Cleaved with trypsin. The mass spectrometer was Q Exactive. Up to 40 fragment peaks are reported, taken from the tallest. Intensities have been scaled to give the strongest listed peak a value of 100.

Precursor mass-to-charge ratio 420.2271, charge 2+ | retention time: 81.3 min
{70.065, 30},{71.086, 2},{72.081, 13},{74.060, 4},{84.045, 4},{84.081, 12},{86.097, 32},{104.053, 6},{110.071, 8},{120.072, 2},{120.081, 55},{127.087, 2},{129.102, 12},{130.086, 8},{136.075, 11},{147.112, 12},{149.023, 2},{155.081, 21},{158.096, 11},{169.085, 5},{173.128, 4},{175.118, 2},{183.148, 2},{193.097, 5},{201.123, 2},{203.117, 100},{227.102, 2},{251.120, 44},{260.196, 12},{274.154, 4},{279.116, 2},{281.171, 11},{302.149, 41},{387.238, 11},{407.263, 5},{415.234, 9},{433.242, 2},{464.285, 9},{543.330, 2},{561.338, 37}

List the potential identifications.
{"FMPGFLK": 0.99}

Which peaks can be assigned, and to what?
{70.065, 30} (immonium P),{71.086, 2} (?),{72.081, 13} (?),{74.060, 4} (?),{84.045, 4} (?),{84.081, 12} (immonium K-NH3),{86.097, 32} (immonium L/I),{104.053, 6} (immonium M),{110.071, 8} (?),{120.072, 2} (?),{120.081, 55} (immonium F),{127.087, 2} (PG-CO internal),{129.102, 12} (y1-H2O),{130.086, 8} (y1-NH3),{136.075, 11} (?),{147.112, 12} (y1),{149.023, 2} (?),{155.081, 21} (PG internal),{158.096, 11} (?),{169.085, 5} (?),{173.128, 4} (?),{175.118, 2} (?),{183.148, 2} (?),{193.097, 5} (?),{201.123, 2} (?),{203.117, 100} (?),{227.102, 2} (?),{251.120, 44} (a2),{260.196, 12} (y2),{274.154, 4} (?),{279.116, 2} (b2),{281.171, 11} (y5++),{302.149, 41} (PGF internal),{387.238, 11} (?),{407.263, 5} (y3),{415.234, 9} (PGFL internal),{433.242, 2} (?),{464.285, 9} (y4),{543.330, 2} (?),{561.338, 37} (y5)

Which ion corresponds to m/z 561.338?
Assignment for m/z 561.338: y5, i.e. the last 5 residues (PGFLK), charge 1+.

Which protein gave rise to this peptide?
Inorganic pyrophosphatase (MEDL_43869, A0A8S3TC42), residues 195 to 201.

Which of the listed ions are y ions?
y1, y2, y3, y4 and y5.